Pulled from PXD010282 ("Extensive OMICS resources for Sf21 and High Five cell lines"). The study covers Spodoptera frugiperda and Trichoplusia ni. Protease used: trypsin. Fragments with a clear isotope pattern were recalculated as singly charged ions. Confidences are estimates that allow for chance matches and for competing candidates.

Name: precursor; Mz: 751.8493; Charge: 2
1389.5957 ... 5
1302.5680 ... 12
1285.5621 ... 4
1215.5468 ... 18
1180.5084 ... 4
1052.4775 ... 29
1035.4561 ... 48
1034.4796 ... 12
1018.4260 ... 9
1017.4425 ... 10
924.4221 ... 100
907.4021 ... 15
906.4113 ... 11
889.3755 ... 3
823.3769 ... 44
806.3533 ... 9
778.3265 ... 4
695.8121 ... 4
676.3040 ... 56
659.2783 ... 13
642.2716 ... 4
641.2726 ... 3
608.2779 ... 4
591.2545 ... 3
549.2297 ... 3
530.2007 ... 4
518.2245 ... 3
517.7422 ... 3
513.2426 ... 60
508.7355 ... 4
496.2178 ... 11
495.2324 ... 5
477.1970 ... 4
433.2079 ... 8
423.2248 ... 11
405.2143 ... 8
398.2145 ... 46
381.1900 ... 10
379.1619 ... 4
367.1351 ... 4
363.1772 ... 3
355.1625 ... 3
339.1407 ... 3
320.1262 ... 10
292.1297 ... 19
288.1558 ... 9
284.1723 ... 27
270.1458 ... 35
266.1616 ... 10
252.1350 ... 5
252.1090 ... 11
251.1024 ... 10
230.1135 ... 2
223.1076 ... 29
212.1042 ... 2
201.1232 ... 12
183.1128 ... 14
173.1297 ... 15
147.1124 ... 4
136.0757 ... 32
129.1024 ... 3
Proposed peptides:
1. LSSYQTFYN(deam)NHK (highly likely)
2. LSSYQTFYNN(deam)HK (less likely)
Monoisotopic mass: 1501.6838 Da; Share of listed intensity explained: 89%; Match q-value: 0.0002; Organism: Trichoplusia ni; Residues whose order the peaks leave open: none
Labelled peaks (top candidate): [(147.1124, "y1+"), (284.1723, "y2+"), (398.2145, "y3+"), (513.2426, "y4+"), (676.3040, "y5+"), (823.3769, "y6+"), (924.4221, "y7+"), (1052.4775, "y8+"), (1215.5468, "y9+"), (608.2779, "y9++"), (1302.5680, "y10+"), (1389.5957, "y11+"), (201.1232, "b2+"), (288.1558, "b3+"), (129.1024, "y1-H2O+"), (266.1616, "y2-H2O+"), (381.1900, "y3-NH3+"), (495.2324, "y4-H2O+"), (496.2178, "y4-NH3+"), (659.2783, "y5-NH3+"), (806.3533, "y6-NH3+"), (906.4113, "y7-H2O+"), (907.4021, "y7-NH3+"), (1034.4796, "y8-H2O+"), (1035.4561, "y8-NH3+"), (517.7422, "y8-H2O++"), (518.2245, "y8-NH3++"), (1285.5621, "y10-NH3+"), (183.1128, "b2-H2O+"), (270.1458, "b3-H2O+"), (433.2079, "b4-H2O+"), (173.1297, "a2+"), (212.1042, "int QT-H2O"), (223.1076, "int SY-CO"), (230.1135, "int QT"), (251.1024, "int SY"), (252.1090, "int NH"), (292.1297, "int YQ"), (367.1351, "int N(deam)NH"), (379.1619, "int SYQ"), (530.2007, "int YN(deam)NH"), (136.0757, "immonium Y")]